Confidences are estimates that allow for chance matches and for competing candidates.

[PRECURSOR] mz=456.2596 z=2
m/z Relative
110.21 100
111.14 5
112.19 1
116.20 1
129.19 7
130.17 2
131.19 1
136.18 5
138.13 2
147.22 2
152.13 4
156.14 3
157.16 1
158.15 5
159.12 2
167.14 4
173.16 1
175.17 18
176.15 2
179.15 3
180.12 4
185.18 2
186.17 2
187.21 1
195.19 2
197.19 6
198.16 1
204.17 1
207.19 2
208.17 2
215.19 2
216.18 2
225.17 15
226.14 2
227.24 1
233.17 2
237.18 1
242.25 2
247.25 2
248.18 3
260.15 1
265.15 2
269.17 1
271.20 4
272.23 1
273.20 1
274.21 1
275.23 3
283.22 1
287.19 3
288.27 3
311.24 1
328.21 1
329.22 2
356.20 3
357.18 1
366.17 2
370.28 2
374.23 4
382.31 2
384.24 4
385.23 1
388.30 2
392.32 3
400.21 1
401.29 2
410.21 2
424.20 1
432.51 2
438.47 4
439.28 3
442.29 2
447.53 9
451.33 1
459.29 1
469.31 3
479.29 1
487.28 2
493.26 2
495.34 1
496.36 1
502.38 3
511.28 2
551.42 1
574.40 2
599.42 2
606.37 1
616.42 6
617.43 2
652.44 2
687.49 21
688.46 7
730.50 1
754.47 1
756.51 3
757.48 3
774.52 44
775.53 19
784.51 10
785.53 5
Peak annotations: 175.17 -> y1+, 288.27 -> y2+, 401.29 -> y3+, 502.38 -> y4+, 616.42 -> y5+, 687.49 -> y6+, 774.52 -> y7+, 225.17 -> b2+, 511.28 -> b5+, 158.15 -> y1-NH3+, 271.20 -> y2-NH3+, 756.51 -> y7-H2O+, 392.32 -> b4-H2O+, 493.26 -> b5-H2O+, 197.19 -> a2+, 447.53 -> prec-H2O++, 617.43 -> y5+ iso1, 688.46 -> y6+ iso1, 775.53 -> y7+ iso1
Peptide call: HSANTLLR, 0.99
Molecular formula: C38H66N14O12
Backbone bonds with an ion: 7 of 7
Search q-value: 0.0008
Source protein: Paraflagellar rod component (Tb08.29O9.260, Q580G8)
Precursor neutral mass: 910.505 Da
Order not shown by the fragments: none

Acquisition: This sample is of Trypanosoma brucei origin. enzyme=trypsin. The peptide ions were fragmented by HCD; the mass spectrometer was Orbitrap Fusion Lumos. Fragment tolerance: 0.5 m/z.